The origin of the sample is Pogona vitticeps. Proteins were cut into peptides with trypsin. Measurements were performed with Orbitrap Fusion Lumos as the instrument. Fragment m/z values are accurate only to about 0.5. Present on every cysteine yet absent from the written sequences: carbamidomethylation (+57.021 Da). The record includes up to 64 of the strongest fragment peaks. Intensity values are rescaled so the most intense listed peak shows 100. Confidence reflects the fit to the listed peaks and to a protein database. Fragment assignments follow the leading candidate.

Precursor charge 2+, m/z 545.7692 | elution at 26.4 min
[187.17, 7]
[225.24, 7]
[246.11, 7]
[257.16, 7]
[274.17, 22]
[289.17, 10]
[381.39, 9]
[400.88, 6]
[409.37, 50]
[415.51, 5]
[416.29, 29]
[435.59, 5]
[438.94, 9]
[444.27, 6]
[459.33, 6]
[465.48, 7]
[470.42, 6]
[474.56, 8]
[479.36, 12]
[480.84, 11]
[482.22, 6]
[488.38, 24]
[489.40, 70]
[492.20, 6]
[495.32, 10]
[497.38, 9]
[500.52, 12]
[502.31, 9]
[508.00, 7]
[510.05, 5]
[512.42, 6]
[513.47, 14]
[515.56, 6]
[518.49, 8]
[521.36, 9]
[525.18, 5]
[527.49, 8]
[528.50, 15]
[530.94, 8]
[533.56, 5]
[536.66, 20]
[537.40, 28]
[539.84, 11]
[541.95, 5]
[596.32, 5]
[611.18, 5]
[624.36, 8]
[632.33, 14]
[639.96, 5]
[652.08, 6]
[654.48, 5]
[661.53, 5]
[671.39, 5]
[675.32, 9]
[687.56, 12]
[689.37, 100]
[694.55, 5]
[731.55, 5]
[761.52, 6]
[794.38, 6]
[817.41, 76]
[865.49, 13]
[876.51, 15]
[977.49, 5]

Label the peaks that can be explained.
416.29 y4
632.33 y6 +SE
689.37 y7 +G
817.41 y8 +K
409.37 y8^2+
977.49 y9 +C
489.40 y9^2+
274.17 b2 +LC
459.33 b4 +KG
675.32 b6 +SE
671.39 y7-H2O
246.11 a2
536.66 parent-H2O^2+

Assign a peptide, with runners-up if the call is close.
1. LCKGSEPGSR, probability 99%

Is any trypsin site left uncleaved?
No cut occurred after K3, so the count is 1.